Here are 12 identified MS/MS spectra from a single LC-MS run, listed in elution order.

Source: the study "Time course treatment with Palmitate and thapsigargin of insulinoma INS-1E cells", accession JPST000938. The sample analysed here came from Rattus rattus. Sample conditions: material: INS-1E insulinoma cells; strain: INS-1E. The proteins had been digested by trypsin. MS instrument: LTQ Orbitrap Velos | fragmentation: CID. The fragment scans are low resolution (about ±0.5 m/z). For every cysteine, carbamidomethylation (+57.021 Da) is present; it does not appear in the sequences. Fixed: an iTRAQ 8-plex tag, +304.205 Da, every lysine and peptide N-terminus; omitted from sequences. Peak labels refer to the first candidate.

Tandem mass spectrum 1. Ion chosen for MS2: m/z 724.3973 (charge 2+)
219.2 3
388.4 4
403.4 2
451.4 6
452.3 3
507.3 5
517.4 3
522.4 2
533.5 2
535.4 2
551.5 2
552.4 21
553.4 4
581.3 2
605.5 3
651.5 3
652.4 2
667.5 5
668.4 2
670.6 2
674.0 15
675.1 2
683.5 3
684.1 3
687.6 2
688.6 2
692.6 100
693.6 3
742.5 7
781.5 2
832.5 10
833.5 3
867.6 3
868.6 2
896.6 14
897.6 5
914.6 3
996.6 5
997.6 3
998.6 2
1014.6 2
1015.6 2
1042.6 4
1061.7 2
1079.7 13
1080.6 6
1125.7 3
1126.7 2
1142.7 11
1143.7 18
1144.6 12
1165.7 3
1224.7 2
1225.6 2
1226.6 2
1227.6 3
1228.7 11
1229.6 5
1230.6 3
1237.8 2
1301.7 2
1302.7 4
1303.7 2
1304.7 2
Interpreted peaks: y1 +K 451.4, y2 +T 552.4, y3 +D 667.5, y5 +SI 867.6, y6 +E 996.6, b1 +M[Oxidation] 452.3, b2 +E 581.3, b3 +S 668.4, b4 +I 781.5, b5 +D 896.6, b5 M+1 897.6
Hits:
* M[Oxidation]ESIDTK (confidence 90%)

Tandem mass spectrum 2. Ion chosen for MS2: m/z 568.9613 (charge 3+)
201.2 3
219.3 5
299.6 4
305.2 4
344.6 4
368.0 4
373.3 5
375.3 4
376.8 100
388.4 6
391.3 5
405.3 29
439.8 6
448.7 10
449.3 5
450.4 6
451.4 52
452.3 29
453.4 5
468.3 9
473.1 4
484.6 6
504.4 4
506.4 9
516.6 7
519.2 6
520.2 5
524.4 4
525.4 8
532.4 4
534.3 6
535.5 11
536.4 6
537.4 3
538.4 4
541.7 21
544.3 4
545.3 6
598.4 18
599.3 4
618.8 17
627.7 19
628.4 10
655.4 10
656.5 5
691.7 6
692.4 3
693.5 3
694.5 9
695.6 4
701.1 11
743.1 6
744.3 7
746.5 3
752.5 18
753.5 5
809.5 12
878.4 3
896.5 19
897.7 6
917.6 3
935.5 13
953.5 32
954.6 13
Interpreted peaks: y1 +K 451.4, y2 +M[Oxidation] 598.4, y3 +G 655.4, y4 +P 752.5, y4++ 376.8, y5++ +G 405.3, y7++ +DS 506.4, b3 +M[Oxidation]IE 694.5, b6 +DSG 953.5, b6-H2O 935.5, b6-H2O++ 468.3, b5++ or y6++ 448.7, b9++ or y9++ 627.7, y5 or b4 809.5, b5 or y6 896.5, y2 M+1 599.3, y3 M+1 656.5, b3 M+1 695.6, y4 M+1 753.5, b6 M+1 954.6
Hits:
* M[Oxidation]IEDSGPGM[Oxidation]K (confidence 99%)

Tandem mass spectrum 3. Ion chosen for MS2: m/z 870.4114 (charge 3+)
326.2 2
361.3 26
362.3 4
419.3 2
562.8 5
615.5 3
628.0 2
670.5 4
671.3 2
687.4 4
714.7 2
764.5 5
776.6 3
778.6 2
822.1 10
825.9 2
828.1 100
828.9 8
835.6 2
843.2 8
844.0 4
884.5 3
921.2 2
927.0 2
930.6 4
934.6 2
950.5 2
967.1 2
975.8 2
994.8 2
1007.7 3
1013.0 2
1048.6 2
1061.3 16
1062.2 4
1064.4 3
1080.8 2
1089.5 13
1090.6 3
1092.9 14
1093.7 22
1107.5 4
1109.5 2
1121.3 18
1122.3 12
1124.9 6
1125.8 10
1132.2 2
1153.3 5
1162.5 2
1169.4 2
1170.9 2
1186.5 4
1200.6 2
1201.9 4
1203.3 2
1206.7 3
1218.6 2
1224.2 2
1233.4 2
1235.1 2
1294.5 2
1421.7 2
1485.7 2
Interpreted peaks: y3 +GER 361.3, y7 687.4, y9 +SR 930.6, y11++ +PP 562.8, y13++ +SQ 670.5, b2 +GG 419.3, b5 +LM[Oxidation]V 778.6, b11 1485.7
Hits:
* GGLM[Oxidation]VSEM[Oxidation]ESQPPSRGPGDGER (confidence 99%)

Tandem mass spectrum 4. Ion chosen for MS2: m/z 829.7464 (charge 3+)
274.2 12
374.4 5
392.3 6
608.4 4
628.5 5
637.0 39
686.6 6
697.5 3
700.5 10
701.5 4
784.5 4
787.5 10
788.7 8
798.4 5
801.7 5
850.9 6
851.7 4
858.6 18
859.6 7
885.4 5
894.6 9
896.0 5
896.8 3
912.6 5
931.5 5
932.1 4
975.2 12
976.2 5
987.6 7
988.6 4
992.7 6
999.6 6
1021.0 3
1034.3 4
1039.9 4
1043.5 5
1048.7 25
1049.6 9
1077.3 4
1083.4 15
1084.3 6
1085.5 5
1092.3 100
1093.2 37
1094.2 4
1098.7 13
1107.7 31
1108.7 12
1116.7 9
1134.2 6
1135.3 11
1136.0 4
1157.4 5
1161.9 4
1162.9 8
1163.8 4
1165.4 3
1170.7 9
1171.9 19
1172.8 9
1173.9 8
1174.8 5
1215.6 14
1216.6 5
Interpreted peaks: y2 +VR 274.2, y6 700.5, y7 +S 787.5, y8 +A 858.6, y9 +E 987.6, y10 +E 1116.7, y11++ +R 637.0, y16++ 896.0, y17++ +A 931.5, y18++ +S 975.2, y19++ +F 1048.7, b1 +S 392.3, b4 +FSA 697.5, b5 +S 784.5, b6 +Q 912.6, b7 +S 999.6, b9 +TD 1215.6, b10++ +R 686.6, b16++ 992.7, b18++ +TE 1107.7, b19++ +V 1157.4, b18-H2O++ 1098.7, b6-H2O or b14++ 894.6, y6 M+1 701.5, y8 M+1 859.6, y9 M+1 988.6, b9 M+1 1216.6
Hits:
* SFSASQSTDREEASPVTEVR (confidence 99%)

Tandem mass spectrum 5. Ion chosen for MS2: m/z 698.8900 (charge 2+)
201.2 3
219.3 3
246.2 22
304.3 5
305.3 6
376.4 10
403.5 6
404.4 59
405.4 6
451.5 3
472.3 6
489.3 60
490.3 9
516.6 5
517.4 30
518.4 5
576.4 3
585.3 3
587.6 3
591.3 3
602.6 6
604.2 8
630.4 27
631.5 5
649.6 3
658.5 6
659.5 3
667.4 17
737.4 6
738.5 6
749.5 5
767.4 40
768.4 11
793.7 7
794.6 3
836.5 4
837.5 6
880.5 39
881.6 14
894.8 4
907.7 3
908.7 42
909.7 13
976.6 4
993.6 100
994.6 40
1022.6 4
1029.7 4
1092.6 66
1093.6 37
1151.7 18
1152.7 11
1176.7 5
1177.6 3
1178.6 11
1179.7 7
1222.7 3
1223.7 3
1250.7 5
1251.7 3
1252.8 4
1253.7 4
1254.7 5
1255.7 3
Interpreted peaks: y2 +AR 246.2, y4 +NE 489.3, y5 +D 604.2, y6 +Y 767.4, y7 +I 880.5, y8 +L 993.6, b1 +V 404.4, b2 +L 517.4, b3 +I 630.4, b4 +Y 793.7, b5 +D 908.7, b6 +N 1022.6, b7 +E 1151.7, b8 +A 1222.7, y4-NH3 472.3, y6-H2O 749.5, y8-NH3 976.6, a1 376.4, a3 602.6, b1 M+1 405.4, y4 M+1 490.3, b2 M+1 518.4, b3 M+1 631.5, y6 M+1 768.4, b4 M+1 794.6, y7 M+1 881.6, b5 M+1 909.7, y8 M+1 994.6, b7 M+1 1152.7
Hits:
* VLIYDNEAR (confidence 99%)

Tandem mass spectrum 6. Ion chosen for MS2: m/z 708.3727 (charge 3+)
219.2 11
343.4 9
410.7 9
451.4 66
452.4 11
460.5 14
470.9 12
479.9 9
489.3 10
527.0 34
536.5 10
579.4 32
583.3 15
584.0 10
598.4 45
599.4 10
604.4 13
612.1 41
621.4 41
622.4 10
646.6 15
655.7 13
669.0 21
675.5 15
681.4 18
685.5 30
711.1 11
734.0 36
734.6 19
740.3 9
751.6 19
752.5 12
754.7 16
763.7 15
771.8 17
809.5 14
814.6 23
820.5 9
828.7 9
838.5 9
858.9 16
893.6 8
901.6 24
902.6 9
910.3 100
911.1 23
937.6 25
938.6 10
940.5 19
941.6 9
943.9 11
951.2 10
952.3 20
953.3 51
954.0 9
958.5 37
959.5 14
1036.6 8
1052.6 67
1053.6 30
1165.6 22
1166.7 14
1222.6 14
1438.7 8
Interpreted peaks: y6 754.7, y7 +F 901.6, y7++ 451.4, y8 +G 958.5, y8++ 479.9, b7 1036.6, b8 +E 1165.6, b8++ 583.3, b9 +G 1222.6, b9++ 612.1, b10++ +F 685.5, b14++ 910.3, y8-H2O++ 470.9, b3-H2O 604.4, a6 937.6, b4 or y13++ 751.6, y7 M+1 902.6, y8 M+1 959.5, b8 M+1 1166.7
Hits:
* LGFEVDAEGFITHVER (confidence 99%)

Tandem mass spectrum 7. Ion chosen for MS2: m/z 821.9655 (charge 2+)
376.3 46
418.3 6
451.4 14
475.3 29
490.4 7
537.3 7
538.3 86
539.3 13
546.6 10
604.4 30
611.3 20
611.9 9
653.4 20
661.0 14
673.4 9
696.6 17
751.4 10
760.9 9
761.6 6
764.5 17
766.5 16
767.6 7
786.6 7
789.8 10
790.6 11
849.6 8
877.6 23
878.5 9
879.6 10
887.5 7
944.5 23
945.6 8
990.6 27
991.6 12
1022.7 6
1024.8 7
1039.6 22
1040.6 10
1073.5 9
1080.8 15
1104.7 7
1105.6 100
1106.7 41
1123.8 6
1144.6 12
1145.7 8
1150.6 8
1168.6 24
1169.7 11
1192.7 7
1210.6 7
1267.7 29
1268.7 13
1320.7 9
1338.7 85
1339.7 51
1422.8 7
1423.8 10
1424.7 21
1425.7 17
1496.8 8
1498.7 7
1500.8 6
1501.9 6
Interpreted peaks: y1 +K 451.4, y2 +S 538.3, y3 +D 653.4, y4 +L 766.5, y5 +L 879.6, y6 +C 1039.6, y7 +E 1168.6, y8 +V 1267.7, b1 +A 376.3, b2 +V 475.3, b3 +E 604.4, b4 +C 764.5, b5 +L 877.6, b6 +L 990.6, b7 +D 1105.6, b8 +S 1192.7, y6-NH3 1022.7, y7-H2O 1150.6, y2 M+1 539.3, y4 M+1 767.6, b5 M+1 878.5, b6 M+1 991.6, y6 M+1 1040.6, b7 M+1 1106.7, y7 M+1 1169.7, y8 M+1 1268.7
Hits:
* AVECLLDSK (confidence 99%)

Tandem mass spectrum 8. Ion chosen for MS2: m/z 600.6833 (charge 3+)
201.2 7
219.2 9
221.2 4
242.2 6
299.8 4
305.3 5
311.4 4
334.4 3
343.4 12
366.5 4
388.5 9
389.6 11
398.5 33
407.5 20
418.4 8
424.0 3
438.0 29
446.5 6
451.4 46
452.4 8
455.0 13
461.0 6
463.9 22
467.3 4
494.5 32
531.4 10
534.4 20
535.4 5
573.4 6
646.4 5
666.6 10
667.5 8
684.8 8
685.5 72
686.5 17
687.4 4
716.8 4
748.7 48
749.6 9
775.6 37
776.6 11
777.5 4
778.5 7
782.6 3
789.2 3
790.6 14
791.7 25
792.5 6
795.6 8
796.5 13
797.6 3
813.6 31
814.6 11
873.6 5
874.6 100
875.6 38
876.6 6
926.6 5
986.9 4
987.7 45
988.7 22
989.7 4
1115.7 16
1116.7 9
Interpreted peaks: y1 +K 451.4, y2++ +M[Oxidation] 299.8, y3 +S 685.5, y3++ 343.4, y4 +Q 813.6, y4++ 407.5, y5 +I 926.6, y5++ 463.9, b1 +L 418.4, b2 +L 531.4, b3 +D 646.4, b4 +E 775.6, b4++ 388.5, b5 +V 874.6, b5++ 438.0, b6 +I 987.7, b6++ 494.5, b7 +Q 1115.7, y4-H2O 795.6, y4-NH3 796.5, y5-H2O++ 455.0, b9-H2O++ 666.6, y1 M+1 452.4, y3 M+1 686.5, b4 M+1 776.6, y4-NH3 M+1 797.6, y4 M+1 814.6, b5 M+1 875.6, b6 M+1 988.7, b7 M+1 1116.7
Hits:
* LLDEVIQSM[Oxidation]K (confidence 99%)

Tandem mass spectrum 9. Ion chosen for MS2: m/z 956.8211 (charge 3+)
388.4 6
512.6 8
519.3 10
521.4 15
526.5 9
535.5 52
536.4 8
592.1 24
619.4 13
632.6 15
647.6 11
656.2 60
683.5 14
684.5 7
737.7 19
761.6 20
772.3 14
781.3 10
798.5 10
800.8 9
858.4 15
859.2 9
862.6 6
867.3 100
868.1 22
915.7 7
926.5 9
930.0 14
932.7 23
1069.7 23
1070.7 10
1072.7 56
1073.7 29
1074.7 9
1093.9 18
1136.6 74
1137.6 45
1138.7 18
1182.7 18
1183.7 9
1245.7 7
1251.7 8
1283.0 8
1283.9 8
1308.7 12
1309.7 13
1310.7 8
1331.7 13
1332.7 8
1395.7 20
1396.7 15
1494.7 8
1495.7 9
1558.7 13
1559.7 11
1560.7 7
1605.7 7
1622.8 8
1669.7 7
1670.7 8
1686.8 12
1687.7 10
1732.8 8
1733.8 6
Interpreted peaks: y5 683.5, y6 +D 798.5, y7 +Q 926.5, y9 +PL 1136.6, y10 +D 1251.7, y11 +G 1308.7, y12 +S 1395.7, y13 +Y 1558.7, y14 +Q 1686.8, b3 +TIL 632.6, b4 +E 761.6, b6 +GN 932.7, b7 +H 1069.7, b7++ 535.5, b8 +I 1182.7, b8++ 592.1, b9++ +Q 656.2, b10++ +Y 737.7, b11++ +S 781.3, b13 +GD 1732.8, b13++ 867.3, b17++ 1093.9, b11-H2O++ 772.3, a9 1283.0, b2 or y4-NH3 519.3, b12-H2O++ or b5-H2O 800.8, y5 M+1 684.5, b7 M+1 1070.7, y9 M+1 1137.6, b8 M+1 1183.7, y12 M+1 1396.7, y13 M+1 1559.7, y14 M+1 1687.7, b13 M+1 1733.8
Hits:
* TILEGNHIQYSGDPLQDFTLM[Oxidation]R (confidence 99%)

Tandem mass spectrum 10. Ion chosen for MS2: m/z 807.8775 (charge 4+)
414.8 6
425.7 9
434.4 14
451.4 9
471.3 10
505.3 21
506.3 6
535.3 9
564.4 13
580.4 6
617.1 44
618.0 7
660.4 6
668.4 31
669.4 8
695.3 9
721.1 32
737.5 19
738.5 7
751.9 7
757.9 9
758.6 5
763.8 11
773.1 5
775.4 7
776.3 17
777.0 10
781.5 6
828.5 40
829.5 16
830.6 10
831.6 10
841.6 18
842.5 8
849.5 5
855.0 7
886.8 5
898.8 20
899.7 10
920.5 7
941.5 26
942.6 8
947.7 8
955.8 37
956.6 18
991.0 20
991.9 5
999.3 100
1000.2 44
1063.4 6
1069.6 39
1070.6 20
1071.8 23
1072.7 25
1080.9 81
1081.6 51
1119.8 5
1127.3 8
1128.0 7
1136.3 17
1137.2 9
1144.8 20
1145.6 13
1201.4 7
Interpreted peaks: y8 920.5, y12++ 721.1, y14++ +LQ 841.6, y15++ +N 898.8, y16++ +N 955.8, y17++ +S 999.3, y18++ +Y 1080.9, y19++ +Q 1144.8, y20++ +L 1201.4, b1 +E 434.4, b2 +A 505.3, b3 +Y 668.4, b4 +C 828.5, b5 +L 941.5, b6 +Q 1069.6, b7++ +Y 617.1, b2 M+1 506.3, b3 M+1 669.4, b4 M+1 829.5, b5 M+1 942.6, b6 M+1 1070.6
Hits:
* EAYCLQYSNNLQEDIYSETSGHFR (confidence 99%)

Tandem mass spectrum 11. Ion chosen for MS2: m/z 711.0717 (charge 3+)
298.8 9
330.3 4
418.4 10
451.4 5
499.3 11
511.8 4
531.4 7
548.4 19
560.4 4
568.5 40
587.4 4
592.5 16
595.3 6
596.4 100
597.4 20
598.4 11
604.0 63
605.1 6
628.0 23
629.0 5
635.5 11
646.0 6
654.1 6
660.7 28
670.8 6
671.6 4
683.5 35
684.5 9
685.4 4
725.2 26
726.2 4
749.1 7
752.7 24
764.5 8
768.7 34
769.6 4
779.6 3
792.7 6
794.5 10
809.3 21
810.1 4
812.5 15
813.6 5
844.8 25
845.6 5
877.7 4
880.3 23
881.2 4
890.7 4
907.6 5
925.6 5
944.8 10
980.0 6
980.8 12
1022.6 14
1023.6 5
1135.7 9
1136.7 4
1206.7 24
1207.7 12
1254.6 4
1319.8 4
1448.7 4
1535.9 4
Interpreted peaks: y1 +K 451.4, y3 +GS 595.3, y10++ 660.7, y11 +E 1448.7, y11++ 725.2, y12 +S 1535.9, y12++ 768.7, b3 +HPG 596.4, b3++ 298.8, b4 +S 683.5, b5 +E 812.5, b5-H2O 794.5, b8-NH3 1135.7, a3 568.5, b3 M+1 597.4, b4 M+1 684.5, b5 M+1 813.6, b8-NH3 M+1 1136.7
Hits:
* HPGSEARLSPTVGSK (confidence 90%)

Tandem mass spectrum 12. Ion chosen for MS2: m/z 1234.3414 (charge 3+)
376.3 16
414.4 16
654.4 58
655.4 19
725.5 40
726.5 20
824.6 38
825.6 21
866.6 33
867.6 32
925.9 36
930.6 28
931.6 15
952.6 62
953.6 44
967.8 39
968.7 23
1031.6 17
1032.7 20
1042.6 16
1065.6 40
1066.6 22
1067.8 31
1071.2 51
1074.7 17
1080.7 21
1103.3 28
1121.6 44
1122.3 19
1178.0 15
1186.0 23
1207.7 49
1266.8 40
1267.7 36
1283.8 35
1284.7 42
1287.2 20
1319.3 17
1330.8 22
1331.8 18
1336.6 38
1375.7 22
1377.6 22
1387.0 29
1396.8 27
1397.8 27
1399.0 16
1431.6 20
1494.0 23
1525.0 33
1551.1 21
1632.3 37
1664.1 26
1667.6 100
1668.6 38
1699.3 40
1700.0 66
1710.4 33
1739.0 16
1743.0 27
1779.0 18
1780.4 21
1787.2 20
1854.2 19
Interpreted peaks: y8 930.6, y9 +T 1031.6, y12 +GEI 1330.8, y14++ +SK 925.9, y23++ 1375.7, b1 +A 376.3, b3 +YD 654.4, b4 +A 725.5, b5 +V 824.6, b6 +Q 952.6, b7 +L 1065.6, b9 +FA 1283.8, b10 +L 1396.8, b3 M+1 655.4, b4 M+1 726.5, b5 M+1 825.6, y8 M+1 931.6, b6 M+1 953.6, b7 M+1 1066.6, y12 M+1 1331.8, b10 M+1 1397.8
Hits:
* AYDAVQLFALTGPAESKGEITPELLGVM[Oxidation]R (confidence 90%)